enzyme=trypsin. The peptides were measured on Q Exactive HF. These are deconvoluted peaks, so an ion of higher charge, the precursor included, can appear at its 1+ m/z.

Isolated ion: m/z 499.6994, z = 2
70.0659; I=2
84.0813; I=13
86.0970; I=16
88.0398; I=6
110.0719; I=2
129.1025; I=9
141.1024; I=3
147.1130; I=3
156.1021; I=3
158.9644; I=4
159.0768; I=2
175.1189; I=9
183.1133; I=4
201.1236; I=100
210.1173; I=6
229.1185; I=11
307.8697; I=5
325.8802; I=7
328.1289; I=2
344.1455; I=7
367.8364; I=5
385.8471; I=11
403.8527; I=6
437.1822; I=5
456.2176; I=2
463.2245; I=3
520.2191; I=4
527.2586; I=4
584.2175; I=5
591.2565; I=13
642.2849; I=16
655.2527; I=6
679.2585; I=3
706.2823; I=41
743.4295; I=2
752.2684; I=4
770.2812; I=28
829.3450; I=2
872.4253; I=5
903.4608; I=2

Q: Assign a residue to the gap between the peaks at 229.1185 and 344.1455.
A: Observed difference: 115.0270. Matching residue: aspartate (D). Residue mass: 115.0269.

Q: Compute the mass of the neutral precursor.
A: The m/z less the proton mass (1.00728), all multiplied by 2, is 997.384 Da.

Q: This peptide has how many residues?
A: 8 amino acid residues.

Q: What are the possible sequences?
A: DIDAM(+15.99)M(+15.99)DR (near certain)

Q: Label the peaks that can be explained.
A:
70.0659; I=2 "none"
84.0813; I=13 "none"
86.0970; I=16 "imm. L/I"
88.0398; I=6 "a1"
110.0719; I=2 "none"
129.1025; I=9 "none"
141.1024; I=3 "none"
147.1130; I=3 "none"
156.1021; I=3 "none"
158.9644; I=4 "none"
159.0768; I=2 "none"
175.1189; I=9 "y1"
183.1133; I=4 "none"
201.1236; I=100 "a2"
210.1173; I=6 "none"
229.1185; I=11 "b2"
307.8697; I=5 "none"
325.8802; I=7 "none"
328.1289; I=2 "y5 2+"
344.1455; I=7 "b3"
367.8364; I=5 "none"
385.8471; I=11 "none"
403.8527; I=6 "none"
437.1822; I=5 "y3"
456.2176; I=2 "none"
463.2245; I=3 "none"
520.2191; I=4 "y4-CH4SO"
527.2586; I=4 "none"
584.2175; I=5 "y4"
591.2565; I=13 "y5-CH4SO"
642.2849; I=16 "none"
655.2527; I=6 "y5"
679.2585; I=3 "none"
706.2823; I=41 "y6-CH4SO"
743.4295; I=2 "none"
752.2684; I=4 "y6-H2O"
770.2812; I=28 "y6"
829.3450; I=2 "none"
872.4253; I=5 "none"
903.4608; I=2 "none"

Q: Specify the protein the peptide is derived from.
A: Protoheme IX farnesyltransferase (ctaB-2, A0A060HUC0), residues 58 to 65.

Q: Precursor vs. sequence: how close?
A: The calculated m/z equals 499.6995; accordingly, the error equals -0.2 ppm.

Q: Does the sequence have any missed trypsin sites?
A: No site was missed.

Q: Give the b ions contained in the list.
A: b2 and b3.